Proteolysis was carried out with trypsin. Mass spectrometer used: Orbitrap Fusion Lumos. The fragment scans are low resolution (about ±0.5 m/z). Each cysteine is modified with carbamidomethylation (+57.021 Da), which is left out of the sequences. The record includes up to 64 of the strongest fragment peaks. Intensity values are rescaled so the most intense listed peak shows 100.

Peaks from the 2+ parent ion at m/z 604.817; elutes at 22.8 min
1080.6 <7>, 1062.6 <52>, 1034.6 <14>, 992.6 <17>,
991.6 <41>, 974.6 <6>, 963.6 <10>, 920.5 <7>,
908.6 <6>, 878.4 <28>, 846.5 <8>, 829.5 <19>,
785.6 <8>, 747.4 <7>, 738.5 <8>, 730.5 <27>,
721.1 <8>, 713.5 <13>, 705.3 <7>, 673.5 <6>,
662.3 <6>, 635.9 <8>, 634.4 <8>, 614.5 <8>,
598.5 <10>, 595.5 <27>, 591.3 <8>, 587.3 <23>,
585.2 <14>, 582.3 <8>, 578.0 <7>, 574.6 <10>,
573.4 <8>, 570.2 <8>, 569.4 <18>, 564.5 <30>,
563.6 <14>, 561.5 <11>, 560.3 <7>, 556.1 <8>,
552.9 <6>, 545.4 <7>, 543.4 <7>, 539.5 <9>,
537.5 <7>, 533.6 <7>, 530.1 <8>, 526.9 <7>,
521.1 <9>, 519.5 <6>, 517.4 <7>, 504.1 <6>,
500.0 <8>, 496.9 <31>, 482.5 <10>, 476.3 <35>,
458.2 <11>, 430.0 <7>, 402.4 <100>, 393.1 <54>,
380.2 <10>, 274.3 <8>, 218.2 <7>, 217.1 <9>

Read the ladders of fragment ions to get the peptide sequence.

The 2+ precursor ion, m/z 604.817, has neutral mass 1207.619 Da.

With water plus a proton (19.018) as the starting point, the y ladder from the C-terminus reads:
y(n) 517.4: +498.4 = a gap, not read here
y(n) 673.5: +156.1 = R
y(n) 730.5: +57.0 = G
y(n) 829.5: +99.0 = V
y(n) 992.6: +163.1 = Y
The last y ion falls 216.0 short of MH+, which corresponds to tentatively D + T, or E + S, order unknown

b series, reading in from the N-terminus, initial value a proton (1.007):
b2 217.1: +216.1 = tentatively D + T, or E + S, order unknown
b3 380.2: +163.1 = Y
b(n) 878.4: +498.2 = a gap, not read here
b(n) 991.6: +113.2 = L/I
b(n) 1062.6: +71.0 = A
From the last b ion to the whole peptide (MH+ - H2O): 128.0 = K/Q

b 878.4 plus y 517.4 differs from the neutral mass plus two protons by 186.2 = tentatively W, or A + D, or E + G, or S + V, order unknown

Sequence with mass gaps: <gap 216.1>YVGR<gap 186.2>LA(K/Q). Any L could be I.

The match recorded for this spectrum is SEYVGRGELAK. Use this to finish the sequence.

216.1 Da is SE, whose residues add up to 216.075.
186.2 Da is GE, whose residues add up to 186.064.
The whole peptide comes to 1207.620 Da, against 1207.619 measured.

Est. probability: 0.99
Labelled peaks: 517.4 y(5), 673.5 y(6), 730.5 y(7), 829.5 y(8), 992.6 y(9), 496.9 y(9)²⁺, 561.5 y(10)²⁺, 217.1 b(2), 380.2 b(3), 878.4 b(8), 991.6 b(9), 1062.6 b(10), 713.5 y(7)-NH3, 1034.6 a(10)